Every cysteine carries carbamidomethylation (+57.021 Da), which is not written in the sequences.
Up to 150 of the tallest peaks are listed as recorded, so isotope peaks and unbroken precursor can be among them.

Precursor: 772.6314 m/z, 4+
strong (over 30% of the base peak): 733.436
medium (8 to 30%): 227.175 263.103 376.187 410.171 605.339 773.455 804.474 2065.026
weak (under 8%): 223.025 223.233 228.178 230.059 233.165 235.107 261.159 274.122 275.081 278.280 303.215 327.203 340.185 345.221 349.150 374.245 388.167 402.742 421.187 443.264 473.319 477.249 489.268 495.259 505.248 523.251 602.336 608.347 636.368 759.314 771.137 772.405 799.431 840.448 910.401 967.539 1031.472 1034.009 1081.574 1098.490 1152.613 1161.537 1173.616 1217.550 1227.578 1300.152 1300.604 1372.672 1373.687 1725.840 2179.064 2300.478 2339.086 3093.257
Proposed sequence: ILFDFICNPIEHTDGYANYAPYGLRK
How sure: very likely, 90%
Could also be: nothing close
Mods: only the fixed ones
Molecular formula: C143H207N35O40S
Calculated monoisotopic mass: 3086.4960 Da
Precursor mass error: +0.2 ppm
Intensity explained: 80%
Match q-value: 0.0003
Protein's organism: Nitrososphaera viennensis
Neutral mass: 3086.496 Da
Peak identities:
* 303.22 = y2
* 473.32 = y4
* 733.44 = y6
* 804.47 = y7
* 402.74 = y7++
* 967.54 = y8
* 1081.57 = y9
* 1152.61 = y10
* 1725.84 = y15
* 2065.03 = y18
* 2179.06 = y19
* 2339.09 = y20
* 227.18 = b2
* 374.25 = b3
* 489.27 = b4
* 1161.54 = y20-NH3++
* 1217.55 = b21-H2O++
* 233.17 = internal-LF-CO
* 235.11 = internal-YA
* 261.16 = internal-LF
* 263.10 = internal-FD
* 274.12 = internal-IC
* 275.08 = internal-CN
* 340.19 = internal-PIE
* 349.15 = internal-YAN
* 376.19 = internal-LFD
* 388.17 = internal-ICN
* 410.17 = internal-FDF
* 477.25 = internal-PIEH
* 523.25 = internal-LFDF
* 228.18 = b2 M+1

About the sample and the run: Taxon: Nitrososphaera viennensis EN76. Sample details: strain: EN76; material: cells; treatment: copper limitation (TETA chelator); time: 13 days; extract: TRIzol protein extract. Protein cleavage by trypsin. Instrument | Q Exactive Plus. Fragments with a clear isotope pattern were recalculated as singly charged ions.